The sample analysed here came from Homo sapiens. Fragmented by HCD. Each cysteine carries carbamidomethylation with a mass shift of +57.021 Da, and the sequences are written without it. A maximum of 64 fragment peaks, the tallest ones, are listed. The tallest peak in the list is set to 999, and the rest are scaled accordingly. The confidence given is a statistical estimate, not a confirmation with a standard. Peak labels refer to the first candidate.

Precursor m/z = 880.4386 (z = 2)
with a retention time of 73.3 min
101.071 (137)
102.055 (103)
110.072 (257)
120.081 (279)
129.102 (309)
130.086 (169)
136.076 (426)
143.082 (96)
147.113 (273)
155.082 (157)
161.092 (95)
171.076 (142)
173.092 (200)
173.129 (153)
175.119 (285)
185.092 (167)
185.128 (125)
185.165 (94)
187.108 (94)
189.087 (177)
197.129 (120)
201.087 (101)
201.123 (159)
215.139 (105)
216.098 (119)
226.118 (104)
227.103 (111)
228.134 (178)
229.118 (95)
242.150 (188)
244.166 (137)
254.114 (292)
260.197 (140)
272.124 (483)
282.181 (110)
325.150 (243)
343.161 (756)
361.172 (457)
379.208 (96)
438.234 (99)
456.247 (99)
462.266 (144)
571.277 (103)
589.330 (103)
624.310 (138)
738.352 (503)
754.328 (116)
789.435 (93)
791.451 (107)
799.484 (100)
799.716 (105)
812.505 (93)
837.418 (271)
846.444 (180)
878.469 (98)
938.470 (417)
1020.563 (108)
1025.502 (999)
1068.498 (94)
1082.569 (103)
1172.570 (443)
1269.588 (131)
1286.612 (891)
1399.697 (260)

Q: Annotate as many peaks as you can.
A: 120.08 = imm(F); 155.08 = TA-H2O internal; 161.09 = a(2); 171.08 = b(2)-H2O; 173.09 = TA internal; 173.13 = TV-CO internal; 175.12 = y(1); 185.13 = AI internal; 189.09 = b(2); 201.12 = TV internal; 216.10 = SAG internal; 228.13 = IN internal; 272.12 = b(3)-H2O; 343.16 = b(4)-H2O; 361.17 = b(4); 379.21 = y(3); 456.25 = b(5)-H2O; 571.28 = b(6)-NH3; 624.31 = y(6); 738.35 = y(7); 837.42 = y(8); 938.47 = y(9); 1025.50 = y(10); 1172.57 = y(11); 1269.59 = y(12)-NH3; 1286.61 = y(12); 1399.70 = y(13)

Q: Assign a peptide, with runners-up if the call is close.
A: STTAINFSTVNSSAGFR
Probability: 99%

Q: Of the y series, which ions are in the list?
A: y1, y3, y6, y7, y8, y9, y10, y11, y12 and y13.

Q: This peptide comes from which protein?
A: Girdin (CCDC88A, Q3V6T2), residues 1533 to 1549.